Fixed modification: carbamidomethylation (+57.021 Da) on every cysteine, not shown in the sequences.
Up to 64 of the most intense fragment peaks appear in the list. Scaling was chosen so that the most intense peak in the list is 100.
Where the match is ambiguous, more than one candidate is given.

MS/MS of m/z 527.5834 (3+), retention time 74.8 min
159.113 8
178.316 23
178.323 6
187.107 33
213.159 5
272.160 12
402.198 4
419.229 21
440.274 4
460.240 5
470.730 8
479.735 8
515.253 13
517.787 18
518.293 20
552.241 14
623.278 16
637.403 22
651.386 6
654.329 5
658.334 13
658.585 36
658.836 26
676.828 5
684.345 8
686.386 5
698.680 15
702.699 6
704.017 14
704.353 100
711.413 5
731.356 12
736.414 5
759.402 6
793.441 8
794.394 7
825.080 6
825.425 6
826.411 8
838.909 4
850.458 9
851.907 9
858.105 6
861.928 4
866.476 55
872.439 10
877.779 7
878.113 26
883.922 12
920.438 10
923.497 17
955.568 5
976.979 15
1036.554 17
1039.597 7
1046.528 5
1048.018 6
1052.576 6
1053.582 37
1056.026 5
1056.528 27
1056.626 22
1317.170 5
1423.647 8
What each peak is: 552.241 -> y4 | 623.278 -> y5 | 479.735 -> b9^2+ | 515.253 -> b10^2+ | 1046.528 -> c10 | 1423.647 -> c13 | 470.730 -> b9-18^2+
Peptide: EHGIGTYSLADFDR
Reliability: toss-up, 60%
Measured neutral mass: 1579.728 Da

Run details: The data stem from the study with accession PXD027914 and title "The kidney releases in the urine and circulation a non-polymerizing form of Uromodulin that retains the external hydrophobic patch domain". Recorded for this sample: organism: Homo sapiens; method: Orbitrap Fusion Lumos, trypsin digest, EThcD. Proteins were subjected to digestion with trypsin. These are EThcD spectra.